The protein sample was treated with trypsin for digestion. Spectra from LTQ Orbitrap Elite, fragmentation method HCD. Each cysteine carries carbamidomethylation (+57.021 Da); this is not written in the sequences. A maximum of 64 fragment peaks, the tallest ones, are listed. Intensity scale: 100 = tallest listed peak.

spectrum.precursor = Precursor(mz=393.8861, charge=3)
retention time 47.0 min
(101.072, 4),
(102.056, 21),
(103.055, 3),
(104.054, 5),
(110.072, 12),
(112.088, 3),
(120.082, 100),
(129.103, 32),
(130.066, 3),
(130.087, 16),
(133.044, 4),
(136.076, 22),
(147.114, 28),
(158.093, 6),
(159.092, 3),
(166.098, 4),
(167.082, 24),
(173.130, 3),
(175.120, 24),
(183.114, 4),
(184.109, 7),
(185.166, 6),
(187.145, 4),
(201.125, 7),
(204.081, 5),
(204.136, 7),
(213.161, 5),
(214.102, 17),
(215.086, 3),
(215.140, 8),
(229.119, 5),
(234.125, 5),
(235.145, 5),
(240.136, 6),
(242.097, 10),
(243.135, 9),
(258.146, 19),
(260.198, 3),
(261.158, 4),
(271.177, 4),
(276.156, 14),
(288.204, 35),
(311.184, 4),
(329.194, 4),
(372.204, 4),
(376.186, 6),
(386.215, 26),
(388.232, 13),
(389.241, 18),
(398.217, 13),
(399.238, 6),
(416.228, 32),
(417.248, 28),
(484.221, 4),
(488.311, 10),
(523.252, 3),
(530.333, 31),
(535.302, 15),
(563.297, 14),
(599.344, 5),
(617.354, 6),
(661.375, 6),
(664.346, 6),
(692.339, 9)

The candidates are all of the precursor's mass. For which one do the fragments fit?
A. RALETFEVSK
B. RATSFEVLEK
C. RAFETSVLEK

Option B: RATSFEVLEK.

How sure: 99%
What each peak is:
imm(F): 120.082
y1-H2O: 129.103
b4: 416.228
y1: 147.114
imm(E): 102.056
y2-H2O: 258.146
y3: 389.241
y1-NH3: 130.087
a5: 535.302
y2: 276.156
b5: 563.297
a4: 388.232
b4-H2O: 398.217
y4: 488.311
b6: 692.339
internal FEV: 376.186
a6: 664.346
y5: 617.354
y5-H2O: 599.344
b3-H2O: 311.184
b3: 329.194
imm(R-NH3): 112.088